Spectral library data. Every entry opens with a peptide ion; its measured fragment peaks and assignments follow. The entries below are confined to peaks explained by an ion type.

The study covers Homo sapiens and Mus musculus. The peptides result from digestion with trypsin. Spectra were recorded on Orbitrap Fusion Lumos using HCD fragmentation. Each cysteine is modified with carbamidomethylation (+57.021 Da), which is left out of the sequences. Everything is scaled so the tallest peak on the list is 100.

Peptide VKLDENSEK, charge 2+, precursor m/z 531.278
	peak 834.383 / 100.0 = y7
	peak 721.299 / 27.7 = y6
	peak 481.743 / 21.7 = y8++
	peak 228.170 / 17.3 = b2
	peak 606.273 / 9.8 = y5
	peak 962.476 / 6.9 = y8
	peak 477.230 / 5.0 = y4
	peak 816.371 / 4.7 = y7-H2O
	peak 147.113 / 4.4 = y1
	peak 341.254 / 3.9 = b3
	peak 473.231 / 3.7 = y8-NH3++
	peak 363.187 / 2.9 = y3
	peak 915.437 / 2.8 = b8
	peak 817.353 / 2.4 = y7-NH3
	peak 456.283 / 2.1 = b4
	peak 211.144 / 1.6 = b2-NH3
	peak 323.243 / 1.6 = b3-H2O
	peak 276.155 / 1.5 = y2
Reliability: almost certain

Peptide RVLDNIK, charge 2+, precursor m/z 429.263
	peak 598.330 / 100.0 = b5
	peak 484.288 / 48.1 = b4
	peak 683.419 / 45.8 = a6
	peak 147.113 / 28.3 = y1
	peak 711.414 / 26.2 = b6
	peak 581.304 / 9.4 = b5-NH3
	peak 374.240 / 8.8 = y3
	peak 369.261 / 7.1 = b3
	peak 260.197 / 5.6 = y2
	peak 420.747 / 3.7 = precursor-NH3++
	peak 467.261 / 3.6 = b4-NH3
	peak 356.229 / 3.5 = y3-H2O
	peak 256.177 / 2.9 = b2
	peak 602.350 / 2.4 = y5
	peak 570.335 / 2.3 = a5
	peak 701.418 / 2.0 = y6
Reliability: almost certain

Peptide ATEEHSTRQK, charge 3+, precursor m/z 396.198
	peak 619.354 / 100.0 = y5
	peak 558.276 / 99.7 = y9++
	peak 498.747 / 50.1 = y8-H2O++
	peak 378.710 / 48.5 = y6++
	peak 756.410 / 42.4 = y6
	peak 507.753 / 41.4 = y8++
	peak 145.097 / 37.5 = a2
	peak 434.226 / 36.0 = y7-H2O++
	peak 532.322 / 29.4 = y4
	peak 443.232 / 23.8 = y7++
	peak 369.705 / 15.5 = y6-H2O++
	peak 173.092 / 14.8 = b2
	peak 885.456 / 14.5 = y7
Reliability: almost certain

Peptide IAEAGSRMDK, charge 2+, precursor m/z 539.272
	peak 893.413 / 100.0 = y8
	peak 964.450 / 64.1 = y9
	peak 764.371 / 58.6 = y7
	peak 693.335 / 46.8 = y6
	peak 185.128 / 43.5 = b2
	peak 482.729 / 42.3 = y9++
	peak 157.133 / 37.3 = a2
	peak 447.211 / 35.2 = y8++
	peak 438.206 / 23.0 = y8-H2O++
	peak 314.172 / 16.1 = b3
	peak 931.429 / 12.0 = b9
	peak 201.087 / 10.3 = internal AE
	peak 147.113 / 9.6 = y1
	peak 530.265 / 8.9 = precursor-H2O++
	peak 382.690 / 7.6 = y7++
	peak 875.397 / 6.9 = y8-H2O
	peak 385.208 / 6.2 = b4
	peak 272.124 / 6.0 = internal AEA
	peak 262.138 / 4.6 = y2
Reliability: almost certain

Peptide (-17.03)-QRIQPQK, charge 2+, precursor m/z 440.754
	peak 509.283 / 100.0 = b4
	peak 734.394 / 38.2 = b6
	peak 432.240 / 29.0 = precursor-NH3++
	peak 147.113 / 23.9 = y1
	peak 372.224 / 21.1 = y3
	peak 706.399 / 16.8 = a6
	peak 226.118 / 13.4 = internal QP
	peak 255.145 / 10.9 = b4++
	peak 481.288 / 9.9 = a4
	peak 381.224 / 9.9 = b3
	peak 268.141 / 8.9 = b2
	peak 606.337 / 5.8 = b5
	peak 398.250 / 5.4 = internal RIQ
	peak 355.198 / 5.2 = y3-NH3
	peak 258.145 / 5.0 = y2-NH3
	peak 492.257 / 4.0 = b4-NH3
Reliability: almost certain